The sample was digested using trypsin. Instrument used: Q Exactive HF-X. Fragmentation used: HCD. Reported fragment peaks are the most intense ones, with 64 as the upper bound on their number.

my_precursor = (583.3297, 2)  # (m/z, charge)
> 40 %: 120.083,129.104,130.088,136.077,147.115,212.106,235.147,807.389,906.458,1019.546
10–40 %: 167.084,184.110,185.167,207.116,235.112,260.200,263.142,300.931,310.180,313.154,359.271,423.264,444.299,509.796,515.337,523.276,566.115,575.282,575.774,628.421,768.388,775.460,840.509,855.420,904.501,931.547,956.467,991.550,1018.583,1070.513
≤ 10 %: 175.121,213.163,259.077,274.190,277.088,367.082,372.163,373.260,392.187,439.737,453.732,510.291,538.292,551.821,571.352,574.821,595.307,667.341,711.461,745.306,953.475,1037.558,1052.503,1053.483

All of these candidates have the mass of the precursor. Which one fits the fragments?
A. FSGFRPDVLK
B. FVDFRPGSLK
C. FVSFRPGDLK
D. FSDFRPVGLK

A, that is, FSGFRPDVLK.

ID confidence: 99%
Fragment matches:
ion	m/z
y1	147.115
y2	260.200
y3	359.271
y5	571.352
y8	931.547
y9	1018.583
y9^2+	509.796
b2	235.112
b5	595.307
b7	807.389
b8	906.458
b8^2+	453.732
b9	1019.546
y1-H2O	129.104
y1-NH3	130.088
a2	207.116
a9	991.550
parent-NH3^2+	574.821
internal-VL-CO	185.167
internal-VL	213.163
F immonium	120.083
Likely also present: YVEM[Oxidation]IAAVVR, 2+, precursor 583.82. Ions: y1 175.121, b2 263.142, y2 274.190, y3 373.260, b3 392.187, y4 444.299, y5 515.337, y6 628.421, y7 775.460, y8 904.501